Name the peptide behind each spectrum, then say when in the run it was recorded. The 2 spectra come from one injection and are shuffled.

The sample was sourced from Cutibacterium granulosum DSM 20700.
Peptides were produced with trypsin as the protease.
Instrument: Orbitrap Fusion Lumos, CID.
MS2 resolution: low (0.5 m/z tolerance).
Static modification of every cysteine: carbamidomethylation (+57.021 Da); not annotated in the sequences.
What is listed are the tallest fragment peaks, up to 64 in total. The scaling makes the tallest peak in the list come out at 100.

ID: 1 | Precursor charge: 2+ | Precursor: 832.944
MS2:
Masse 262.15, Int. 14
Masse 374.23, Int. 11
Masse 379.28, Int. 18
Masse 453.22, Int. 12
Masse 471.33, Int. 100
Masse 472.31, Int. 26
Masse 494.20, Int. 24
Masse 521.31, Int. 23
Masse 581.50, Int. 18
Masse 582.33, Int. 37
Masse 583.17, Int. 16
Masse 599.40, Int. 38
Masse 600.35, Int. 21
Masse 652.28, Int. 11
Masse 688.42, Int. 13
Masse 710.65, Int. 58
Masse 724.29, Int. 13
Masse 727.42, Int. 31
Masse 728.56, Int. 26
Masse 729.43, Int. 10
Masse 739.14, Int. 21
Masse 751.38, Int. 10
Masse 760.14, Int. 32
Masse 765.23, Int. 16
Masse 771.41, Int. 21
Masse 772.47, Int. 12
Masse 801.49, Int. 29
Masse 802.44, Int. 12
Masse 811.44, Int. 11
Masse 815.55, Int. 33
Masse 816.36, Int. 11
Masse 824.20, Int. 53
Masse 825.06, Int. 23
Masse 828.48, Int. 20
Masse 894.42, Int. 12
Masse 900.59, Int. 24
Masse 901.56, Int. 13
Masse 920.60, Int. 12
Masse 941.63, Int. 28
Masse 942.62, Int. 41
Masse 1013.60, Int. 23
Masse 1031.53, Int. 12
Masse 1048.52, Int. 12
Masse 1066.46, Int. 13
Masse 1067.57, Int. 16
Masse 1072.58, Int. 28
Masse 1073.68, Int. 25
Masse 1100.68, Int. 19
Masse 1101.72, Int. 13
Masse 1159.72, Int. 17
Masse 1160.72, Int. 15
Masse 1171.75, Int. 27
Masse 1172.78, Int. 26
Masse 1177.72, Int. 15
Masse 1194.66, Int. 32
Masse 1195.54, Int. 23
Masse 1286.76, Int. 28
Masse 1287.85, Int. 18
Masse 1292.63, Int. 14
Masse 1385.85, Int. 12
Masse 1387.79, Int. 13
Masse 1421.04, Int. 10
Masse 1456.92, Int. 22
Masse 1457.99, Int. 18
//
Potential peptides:
- HAAVDASLEHLFQVK, 0.99
Annotated peaks: 374.23 y3, 521.31 y4, 771.41 y6, 900.59 y7, 1013.60 y8, 1100.68 y9, 1171.75 y10, 1286.76 y11, 1385.85 y12, 1456.92 y13, 379.28 b4, 494.20 b5, 652.28 b7, 894.42 b9, 1031.53 b10, 710.65 b13^2, 760.14 b14^2, 262.15 b3-H2O, 824.20 precursor-H2O^2, 772.47 y6+i, 901.56 y7+i, 1101.72 y9+i, 1287.85 y11+i, 1457.99 y13+i
Recorded at 47.9 min

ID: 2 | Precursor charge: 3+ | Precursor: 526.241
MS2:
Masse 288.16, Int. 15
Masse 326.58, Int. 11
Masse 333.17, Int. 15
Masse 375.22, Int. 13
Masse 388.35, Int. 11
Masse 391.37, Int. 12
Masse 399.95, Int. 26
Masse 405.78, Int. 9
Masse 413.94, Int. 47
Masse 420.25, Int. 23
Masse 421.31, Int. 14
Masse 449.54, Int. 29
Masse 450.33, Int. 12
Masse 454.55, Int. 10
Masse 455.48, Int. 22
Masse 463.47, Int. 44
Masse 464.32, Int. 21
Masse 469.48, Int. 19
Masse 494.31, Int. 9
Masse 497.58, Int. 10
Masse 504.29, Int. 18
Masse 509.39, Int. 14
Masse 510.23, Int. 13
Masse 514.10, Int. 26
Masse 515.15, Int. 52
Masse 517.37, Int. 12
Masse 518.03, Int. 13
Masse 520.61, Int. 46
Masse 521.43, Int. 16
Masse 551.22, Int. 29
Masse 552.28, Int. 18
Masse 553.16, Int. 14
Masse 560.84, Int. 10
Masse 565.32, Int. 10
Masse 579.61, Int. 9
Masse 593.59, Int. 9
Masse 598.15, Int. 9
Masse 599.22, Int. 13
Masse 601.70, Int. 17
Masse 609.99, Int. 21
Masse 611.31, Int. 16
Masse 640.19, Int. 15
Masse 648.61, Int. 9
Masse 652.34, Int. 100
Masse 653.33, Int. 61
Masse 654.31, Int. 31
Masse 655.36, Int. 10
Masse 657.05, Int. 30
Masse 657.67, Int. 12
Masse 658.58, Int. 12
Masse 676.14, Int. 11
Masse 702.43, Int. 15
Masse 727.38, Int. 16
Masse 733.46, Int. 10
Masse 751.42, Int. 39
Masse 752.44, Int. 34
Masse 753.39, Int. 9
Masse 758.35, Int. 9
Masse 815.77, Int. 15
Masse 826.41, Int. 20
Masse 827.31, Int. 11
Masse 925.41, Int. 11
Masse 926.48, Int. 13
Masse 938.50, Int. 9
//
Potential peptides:
- WMHNAWVTMSGEK, 0.99
Annotated peaks: 333.17 y3, 420.25 y4, 652.34 y6, 751.42 y7, 469.48 y8^2, 826.41 b6, 413.94 b6^2, 925.41 b7, 463.47 b7^2, 551.22 y5 or b4-H2O, 520.61 precursor-H2O^3, 827.31 b6+i
Recorded at 41.5 min